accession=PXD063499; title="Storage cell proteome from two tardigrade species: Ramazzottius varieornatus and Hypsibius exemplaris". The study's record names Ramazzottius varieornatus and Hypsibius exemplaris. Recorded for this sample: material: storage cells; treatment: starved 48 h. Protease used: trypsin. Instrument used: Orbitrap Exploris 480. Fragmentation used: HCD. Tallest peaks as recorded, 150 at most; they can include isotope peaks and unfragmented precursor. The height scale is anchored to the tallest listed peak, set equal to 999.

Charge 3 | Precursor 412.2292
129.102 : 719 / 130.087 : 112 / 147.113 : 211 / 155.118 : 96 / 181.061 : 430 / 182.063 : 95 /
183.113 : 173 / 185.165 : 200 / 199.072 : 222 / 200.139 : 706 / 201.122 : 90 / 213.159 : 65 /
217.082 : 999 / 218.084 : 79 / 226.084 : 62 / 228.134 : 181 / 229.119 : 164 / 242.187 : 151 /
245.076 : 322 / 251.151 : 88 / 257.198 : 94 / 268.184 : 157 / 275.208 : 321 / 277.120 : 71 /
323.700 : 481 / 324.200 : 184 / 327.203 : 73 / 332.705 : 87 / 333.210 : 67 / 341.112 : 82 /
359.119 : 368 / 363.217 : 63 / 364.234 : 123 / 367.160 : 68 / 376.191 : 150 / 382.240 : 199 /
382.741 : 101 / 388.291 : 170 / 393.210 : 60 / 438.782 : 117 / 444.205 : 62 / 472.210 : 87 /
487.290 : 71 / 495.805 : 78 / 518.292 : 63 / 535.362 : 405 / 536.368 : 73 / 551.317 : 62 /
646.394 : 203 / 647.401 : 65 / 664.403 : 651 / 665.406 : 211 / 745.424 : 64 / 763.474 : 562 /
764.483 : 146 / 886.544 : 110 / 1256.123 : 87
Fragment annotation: 147.113 (y1+ +K) | 275.208 (y2+ +K) | 388.291 (y3+ +L) | 535.362 (y4+ +F) | 268.184 (y4++) | 664.403 (y5+ +E) | 332.705 (y5++) | 763.474 (y6+ +V) | 382.240 (y6++) | 438.782 (y7++ +L) | 495.805 (y8++ +N) | 245.076 (b2+ +DE) | 359.119 (b3+ +N) | 129.102 (y1-H2O+) | 130.087 (y1-NH3+) | 257.198 (y2-H2O+) | 646.394 (y5-H2O+) | 323.700 (y5-H2O++) | 487.290 (y8-NH3++) | 551.317 (y9-H2O++) | 341.112 (b3-H2O+) | 217.082 (a2+) | 185.165 (int(LV-CO)) | 200.139 (int(NL-CO)) | 201.122 (int(VE-CO)) | 213.159 (int(LV)) | 228.134 (int(NL)) | 229.119 (int(VE)) | 242.187 (int(LK)) | 277.120 (int(EF)) | 327.203 (int(NLV)) | 218.084 (a2+ 13C) | 324.200 (y5-H2O++ 13C) | 333.210 (y5++ 13C) | 382.741 (y6++ 13C) | 536.368 (y4+ 13C) | 647.401 (y5-H2O+ 13C) | 665.406 (y5+ 13C) | 764.483 (y6+ 13C)
Best hit: DENLVEFLKK, firm, 99%
Modifications: none | Error: +4.3 ppm | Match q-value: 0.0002 | Source protein: SAHS8 (RvY_02430-1, A0A1D1UJQ1) | Position in protein: 46-55 | Measured neutral mass: 1233.666 Da